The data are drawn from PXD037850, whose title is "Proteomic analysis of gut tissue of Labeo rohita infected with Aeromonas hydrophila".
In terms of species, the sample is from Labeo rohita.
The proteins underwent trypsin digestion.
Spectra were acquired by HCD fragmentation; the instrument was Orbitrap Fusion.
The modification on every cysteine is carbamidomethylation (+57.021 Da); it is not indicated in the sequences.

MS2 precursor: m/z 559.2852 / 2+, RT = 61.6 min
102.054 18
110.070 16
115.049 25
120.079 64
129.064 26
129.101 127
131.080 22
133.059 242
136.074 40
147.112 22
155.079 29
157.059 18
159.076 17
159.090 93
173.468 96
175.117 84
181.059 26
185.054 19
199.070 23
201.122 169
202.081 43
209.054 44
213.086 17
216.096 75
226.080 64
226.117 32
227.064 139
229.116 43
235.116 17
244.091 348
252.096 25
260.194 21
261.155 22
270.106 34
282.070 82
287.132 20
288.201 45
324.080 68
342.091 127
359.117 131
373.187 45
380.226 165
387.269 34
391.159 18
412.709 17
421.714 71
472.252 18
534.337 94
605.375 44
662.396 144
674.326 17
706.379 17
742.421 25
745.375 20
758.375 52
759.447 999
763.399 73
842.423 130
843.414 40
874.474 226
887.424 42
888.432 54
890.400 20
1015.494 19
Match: DQDPGAFVIR
Confidence: 99%
Modified residues: none | Monoisotopic mass: 1116.5564 Da | Error: -0.5 ppm | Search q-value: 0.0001 | Protein match: Tensin-1 isoform X3 (ROHU_023035, A0A498MRY7) | Taxon: Labeo rohita | Measured neutral mass: 1116.556 Da | Stretches of unproven order: D1-Q2
Labelled peaks:
120.079  immonium F
129.064  GA internal
155.079  PG internal
175.117  y1
213.086  DP internal
216.096  a2
226.080  b2-H2O
226.117  PGA internal
227.064  b2-NH3
244.091  b2
270.106  DPG internal
288.201  y2
342.091  b3-NH3
359.117  b3
373.187  PGAF internal
380.226  y7++
387.269  y3
472.252  PGAFV internal
534.337  y4
605.375  y5
662.396  y6
742.421  y7-NH3
759.447  y7
874.474  y8